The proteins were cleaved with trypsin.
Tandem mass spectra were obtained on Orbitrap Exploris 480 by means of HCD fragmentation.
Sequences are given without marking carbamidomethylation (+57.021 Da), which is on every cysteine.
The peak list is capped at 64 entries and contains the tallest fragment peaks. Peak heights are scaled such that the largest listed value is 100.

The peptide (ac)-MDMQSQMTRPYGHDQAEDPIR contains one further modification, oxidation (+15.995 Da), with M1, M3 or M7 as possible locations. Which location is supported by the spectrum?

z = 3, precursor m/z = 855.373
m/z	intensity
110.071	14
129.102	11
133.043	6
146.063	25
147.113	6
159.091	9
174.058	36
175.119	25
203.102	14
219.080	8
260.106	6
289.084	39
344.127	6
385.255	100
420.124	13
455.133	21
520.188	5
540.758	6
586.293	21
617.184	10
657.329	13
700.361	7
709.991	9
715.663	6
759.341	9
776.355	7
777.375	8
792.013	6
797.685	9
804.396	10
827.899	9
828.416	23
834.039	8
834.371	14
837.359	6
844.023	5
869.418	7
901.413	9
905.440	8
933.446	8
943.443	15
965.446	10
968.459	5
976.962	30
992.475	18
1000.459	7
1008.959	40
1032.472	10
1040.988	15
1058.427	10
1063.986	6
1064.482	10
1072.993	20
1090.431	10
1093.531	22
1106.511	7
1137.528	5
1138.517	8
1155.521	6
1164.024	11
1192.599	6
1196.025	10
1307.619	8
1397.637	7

A modification at M7 accounts for b3+ at 420.124, y17++ at 1008.959 and y18++ at 1072.993, whereas one at M3 does not. A modification at M7 accounts for b1+ at 174.058, b2+ at 289.084 and y17++ at 1008.959, whereas one at M1 does not. Localized to M7: (ac)-MDMQSQM(ox)TRPYGHDQAEDPIR.

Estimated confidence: 99%
Peak identities:
110.071,Imm-H
146.063,a1+
174.058,b1+
175.119,y1+
260.106,internal-MQ
289.084,b2+
385.255,y3+
420.124,b3+
540.758,y9++
700.361,y6+
715.663,y18+++
759.341,y19+++
777.375,y13++
797.685,y20+++
827.899,y14++
828.416,y7+
834.039,p-CH4SO+++
834.371,p-CH4SO+++ M+1
869.418,y15-CH4SO++
901.413,y15++
933.446,y16-CH4SO++
943.443,y8+
965.446,y16++
976.962,y17-CH4SO++
1008.959,y17++
1040.988,y18-CH4SO++
1063.986,y18-H2O++
1064.482,y18-NH3++
1072.993,y18++
1090.431,b18++
1106.511,y19-CH4SO++
1137.528,y10+
1138.517,y19++
1164.024,y20-CH4SO++
1196.025,y20++
1397.637,y12+